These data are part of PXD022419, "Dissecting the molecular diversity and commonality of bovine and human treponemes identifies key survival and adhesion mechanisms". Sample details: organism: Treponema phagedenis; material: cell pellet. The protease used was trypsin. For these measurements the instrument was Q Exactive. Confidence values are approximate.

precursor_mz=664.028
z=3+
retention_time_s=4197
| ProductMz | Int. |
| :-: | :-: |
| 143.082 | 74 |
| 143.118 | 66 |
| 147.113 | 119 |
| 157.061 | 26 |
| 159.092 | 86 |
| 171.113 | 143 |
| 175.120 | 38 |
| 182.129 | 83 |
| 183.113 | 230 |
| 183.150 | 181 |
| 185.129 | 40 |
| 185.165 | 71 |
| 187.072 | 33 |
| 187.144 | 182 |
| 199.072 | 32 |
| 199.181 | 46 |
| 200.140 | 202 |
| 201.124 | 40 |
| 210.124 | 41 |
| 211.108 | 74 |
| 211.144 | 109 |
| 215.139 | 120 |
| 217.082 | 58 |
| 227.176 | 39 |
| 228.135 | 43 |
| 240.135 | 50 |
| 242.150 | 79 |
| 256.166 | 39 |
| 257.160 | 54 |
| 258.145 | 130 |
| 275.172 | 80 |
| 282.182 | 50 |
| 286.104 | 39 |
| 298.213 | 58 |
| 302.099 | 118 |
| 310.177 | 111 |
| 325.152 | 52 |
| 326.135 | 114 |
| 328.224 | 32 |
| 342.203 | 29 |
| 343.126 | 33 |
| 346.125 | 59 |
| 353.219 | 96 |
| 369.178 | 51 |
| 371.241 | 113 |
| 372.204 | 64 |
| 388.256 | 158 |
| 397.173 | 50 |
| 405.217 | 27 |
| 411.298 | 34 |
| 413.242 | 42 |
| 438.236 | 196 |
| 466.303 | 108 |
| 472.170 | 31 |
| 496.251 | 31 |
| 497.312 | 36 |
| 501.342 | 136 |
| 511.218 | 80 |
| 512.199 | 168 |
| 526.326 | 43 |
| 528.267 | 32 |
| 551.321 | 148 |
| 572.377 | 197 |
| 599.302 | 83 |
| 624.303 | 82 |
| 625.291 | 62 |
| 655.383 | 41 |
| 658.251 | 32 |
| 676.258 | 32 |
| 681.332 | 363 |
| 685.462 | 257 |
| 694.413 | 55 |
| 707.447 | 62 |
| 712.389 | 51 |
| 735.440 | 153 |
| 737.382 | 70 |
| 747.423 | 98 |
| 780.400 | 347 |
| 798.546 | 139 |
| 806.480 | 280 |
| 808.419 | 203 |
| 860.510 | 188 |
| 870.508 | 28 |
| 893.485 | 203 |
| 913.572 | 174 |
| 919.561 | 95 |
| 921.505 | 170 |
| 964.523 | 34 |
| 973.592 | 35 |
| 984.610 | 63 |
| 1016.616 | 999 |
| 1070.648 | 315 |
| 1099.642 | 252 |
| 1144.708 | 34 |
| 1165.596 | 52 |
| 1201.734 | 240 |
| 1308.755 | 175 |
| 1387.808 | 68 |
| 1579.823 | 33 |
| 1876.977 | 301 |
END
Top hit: LGSSEQ[+0.9840]WGKPLAALLGAYK
Confidence: likely
Close rivals: LGSSEQWGKPLAALLGAYK selected as M+1 - long shot
The extra dalton could be deamidation or an isotope peak.
Measured neutral mass: 1989.062 Da
Peak annotations for the leading candidate: 1016.616 [y10]; 1876.977 [y18]; 806.480 [y8]; 1201.734 [y12]; 438.236 [y4]; 735.440 [y7]; 551.321 [y5]; 171.113 [b2]; 258.145 [b3]; 147.113 [y1]; 310.177 [y2]; 466.303 [internal PLAAL]; 353.219 [internal PLAA]; 919.561 [y9]; 159.092 [imm(W)]; 242.150 [internal LGA]; 211.108 [y4-NH3++]; 1387.808 [y13]; 143.118 [a2]; 372.204 [internal WGK]; 346.125 [internal SEQ[+0.9840]]; 298.213 [internal ALL]; 694.413 [y13++]; 240.135 [b3-H2O]; 282.182 [internal PLA]; 256.166 [internal LAA]; 1144.708 [y11]; 405.217 [internal LGAY]